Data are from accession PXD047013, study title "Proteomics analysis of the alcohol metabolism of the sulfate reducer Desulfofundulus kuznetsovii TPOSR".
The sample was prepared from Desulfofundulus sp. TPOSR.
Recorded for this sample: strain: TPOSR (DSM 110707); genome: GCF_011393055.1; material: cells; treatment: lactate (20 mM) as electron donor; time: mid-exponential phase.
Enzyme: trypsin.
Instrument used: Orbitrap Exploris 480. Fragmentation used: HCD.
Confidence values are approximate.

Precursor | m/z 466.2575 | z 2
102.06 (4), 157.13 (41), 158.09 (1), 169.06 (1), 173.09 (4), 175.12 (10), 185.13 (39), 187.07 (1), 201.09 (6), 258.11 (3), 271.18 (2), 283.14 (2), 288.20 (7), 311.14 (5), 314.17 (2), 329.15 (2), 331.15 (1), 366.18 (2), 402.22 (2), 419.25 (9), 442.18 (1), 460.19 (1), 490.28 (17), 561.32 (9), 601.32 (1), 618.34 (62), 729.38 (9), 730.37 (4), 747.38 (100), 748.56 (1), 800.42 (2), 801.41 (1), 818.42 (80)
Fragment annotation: 102.06 is imm E | 157.13 is a2 | 158.09 is y1-NH3 | 169.06 is int. EG-H2O | 173.09 is int. AE-CO | 175.12 is y1 | 185.13 is b2 | 187.07 is int. EG | 201.09 is int. AE | 258.11 is int. AEG | 271.18 is y2-NH3 | 288.20 is y2 | 314.17 is b3 | 329.15 is int. AEGA | 331.15 is int. GAAM | 402.22 is y3-NH3 | 419.25 is y3 | 490.28 is y4 | 561.32 is y5 | 601.32 is y6-NH3 | 618.34 is y6 | 729.38 is y7-H2O | 747.38 is y7 | 800.42 is y8-H2O | 818.42 is y8
Suggested sequence: IAEGAAMIR
Confidence in the match: 99%
Modifications: none
Chemical formula: C39H70N12O12S
Error: +5.1 ppm
Share of listed intensity explained: 96%
Bonds covered: 8 of 8
Neutral mass: 930.500 Da
Residues the ladder does not order: none